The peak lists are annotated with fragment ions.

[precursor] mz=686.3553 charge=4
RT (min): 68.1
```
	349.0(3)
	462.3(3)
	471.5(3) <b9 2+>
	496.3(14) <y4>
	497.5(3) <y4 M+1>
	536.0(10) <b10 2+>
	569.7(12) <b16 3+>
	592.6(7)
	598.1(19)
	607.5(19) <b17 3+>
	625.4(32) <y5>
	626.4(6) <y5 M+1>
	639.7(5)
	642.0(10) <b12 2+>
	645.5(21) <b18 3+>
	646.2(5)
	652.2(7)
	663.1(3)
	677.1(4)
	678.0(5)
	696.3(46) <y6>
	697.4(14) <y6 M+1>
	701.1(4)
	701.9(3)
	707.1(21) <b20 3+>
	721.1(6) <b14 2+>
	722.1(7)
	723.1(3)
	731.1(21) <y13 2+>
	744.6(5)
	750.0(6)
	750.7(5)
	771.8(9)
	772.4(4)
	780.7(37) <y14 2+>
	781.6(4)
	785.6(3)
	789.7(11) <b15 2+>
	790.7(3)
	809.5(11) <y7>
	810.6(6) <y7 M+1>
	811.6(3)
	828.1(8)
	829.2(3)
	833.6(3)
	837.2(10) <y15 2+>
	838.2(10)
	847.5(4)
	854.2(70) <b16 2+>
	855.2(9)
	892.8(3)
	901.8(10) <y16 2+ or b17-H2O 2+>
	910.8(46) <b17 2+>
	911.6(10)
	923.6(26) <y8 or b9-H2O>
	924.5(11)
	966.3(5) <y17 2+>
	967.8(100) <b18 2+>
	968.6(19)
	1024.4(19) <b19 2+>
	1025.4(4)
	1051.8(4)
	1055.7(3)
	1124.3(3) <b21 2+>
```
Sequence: IMKPASIAEELVASHEINLAEYEGK [near certain, 99%]
Theoretical neutral mass: 2741.3946 Da; Precursor mass error: -0.9 ppm; Share of listed intensity explained: 74%; Backbone bonds with an ion: 13 of 24; Measured neutral mass: 2741.392 Da; Order not shown by the fragments: I1-A8, A13-S14, Y22-K25

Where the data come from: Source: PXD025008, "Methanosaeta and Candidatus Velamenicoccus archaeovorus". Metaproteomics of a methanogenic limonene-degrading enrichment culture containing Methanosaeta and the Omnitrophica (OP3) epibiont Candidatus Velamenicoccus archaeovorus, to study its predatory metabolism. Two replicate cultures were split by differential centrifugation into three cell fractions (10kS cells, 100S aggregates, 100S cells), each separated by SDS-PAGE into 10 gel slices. Experimental condition: run type: fraction series; organism: Methanosaeta and Candidatus Velamenicoccus archaeovorus (enrichment culture); material: cells; medium: methanogenic medium with limonene as carbon source; fraction: gel slice 10. Proteins were digested with trypsin. Peptides were fragmented with CID and the spectra were recorded on LTQ Orbitrap Velos. Low-resolution MS/MS; allow 0.5 m/z on fragment masses.